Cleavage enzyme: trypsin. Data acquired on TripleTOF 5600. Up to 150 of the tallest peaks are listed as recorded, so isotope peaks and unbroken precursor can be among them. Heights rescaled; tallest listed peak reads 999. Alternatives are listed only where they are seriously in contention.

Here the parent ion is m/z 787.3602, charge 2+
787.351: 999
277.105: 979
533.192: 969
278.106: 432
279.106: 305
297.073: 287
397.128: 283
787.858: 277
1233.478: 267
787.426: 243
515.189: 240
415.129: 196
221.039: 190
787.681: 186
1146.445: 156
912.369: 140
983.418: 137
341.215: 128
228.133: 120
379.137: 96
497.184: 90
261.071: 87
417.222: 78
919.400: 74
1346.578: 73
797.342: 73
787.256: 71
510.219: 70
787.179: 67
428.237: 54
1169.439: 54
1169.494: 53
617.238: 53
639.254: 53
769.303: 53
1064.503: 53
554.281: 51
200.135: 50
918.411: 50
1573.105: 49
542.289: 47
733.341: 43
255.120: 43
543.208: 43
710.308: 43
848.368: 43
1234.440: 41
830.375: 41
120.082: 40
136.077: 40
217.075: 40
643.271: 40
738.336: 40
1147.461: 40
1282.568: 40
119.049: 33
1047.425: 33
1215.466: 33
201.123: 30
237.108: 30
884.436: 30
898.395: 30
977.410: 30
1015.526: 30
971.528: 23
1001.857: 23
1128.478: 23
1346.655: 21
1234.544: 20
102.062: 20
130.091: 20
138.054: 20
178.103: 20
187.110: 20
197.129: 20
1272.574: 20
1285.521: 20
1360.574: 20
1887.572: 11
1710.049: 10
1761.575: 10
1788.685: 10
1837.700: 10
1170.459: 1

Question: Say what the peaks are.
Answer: {"510.219": "y4", "639.254": "y5 +E", "710.308": "y6 +A", "797.342": "y7 +S", "912.369": "y8 +D", "983.418": "y9 +A", "1146.445": "y10 +Y", "1233.478": "y11 +S", "617.238": "y11²⁺", "1346.578": "y12 +L", "228.133": "b2 +NL", "341.215": "b3 +L", "1064.503": "b10", "919.400": "y9-CH4SO", "1169.494": "y11-CH4SO", "1215.466": "y11-H2O", "1282.568": "y12-CH4SO", "918.411": "b9-NH3", "200.135": "a2", "787.351": "prec²⁺", "136.077": "imm Y", "787.858": "prec²⁺ iso1"}

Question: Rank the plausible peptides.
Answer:
  NLLSYADSAESEM(+15.99)K (prob. 0.90)